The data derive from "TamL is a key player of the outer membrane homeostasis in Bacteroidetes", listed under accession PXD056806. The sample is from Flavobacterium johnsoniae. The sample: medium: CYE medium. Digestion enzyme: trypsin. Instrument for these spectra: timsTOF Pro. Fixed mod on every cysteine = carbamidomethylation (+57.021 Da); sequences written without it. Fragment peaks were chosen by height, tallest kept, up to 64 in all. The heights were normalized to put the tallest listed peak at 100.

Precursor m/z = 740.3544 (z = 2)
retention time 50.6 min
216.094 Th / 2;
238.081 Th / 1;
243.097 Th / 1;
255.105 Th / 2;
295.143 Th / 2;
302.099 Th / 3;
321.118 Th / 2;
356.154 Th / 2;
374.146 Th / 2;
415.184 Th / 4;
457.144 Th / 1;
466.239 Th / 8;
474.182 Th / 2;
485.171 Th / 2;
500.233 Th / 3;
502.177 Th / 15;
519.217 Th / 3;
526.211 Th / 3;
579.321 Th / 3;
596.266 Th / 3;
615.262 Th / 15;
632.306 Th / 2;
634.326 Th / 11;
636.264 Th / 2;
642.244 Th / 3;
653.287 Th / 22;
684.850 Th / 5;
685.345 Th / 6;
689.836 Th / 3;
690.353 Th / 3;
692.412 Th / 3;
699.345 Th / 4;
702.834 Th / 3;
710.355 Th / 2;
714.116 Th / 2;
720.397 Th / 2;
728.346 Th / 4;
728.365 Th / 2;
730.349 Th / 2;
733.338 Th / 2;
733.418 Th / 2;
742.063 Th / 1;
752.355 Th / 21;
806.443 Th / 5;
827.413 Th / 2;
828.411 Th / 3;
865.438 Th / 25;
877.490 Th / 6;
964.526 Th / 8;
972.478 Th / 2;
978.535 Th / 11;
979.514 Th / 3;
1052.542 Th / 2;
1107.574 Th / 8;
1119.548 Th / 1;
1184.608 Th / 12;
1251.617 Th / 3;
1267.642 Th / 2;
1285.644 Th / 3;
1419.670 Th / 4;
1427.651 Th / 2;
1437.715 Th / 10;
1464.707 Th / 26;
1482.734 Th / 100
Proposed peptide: DADAEIIVGGNYDK (high)
Modified residues: none
Mass error: +3.6 ppm
Intensity explained: 29%
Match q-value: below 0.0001
Neutral mass: 1478.694 Da
Peak labels: 865.438 y8; 653.287 y6; 752.355 y7; 615.262 b6; 502.177 b5; 1107.574 y10; 728.346 b7; 302.099 b3; 596.266 y5; 827.413 b8; 474.182 a5; 636.264 y6-NH3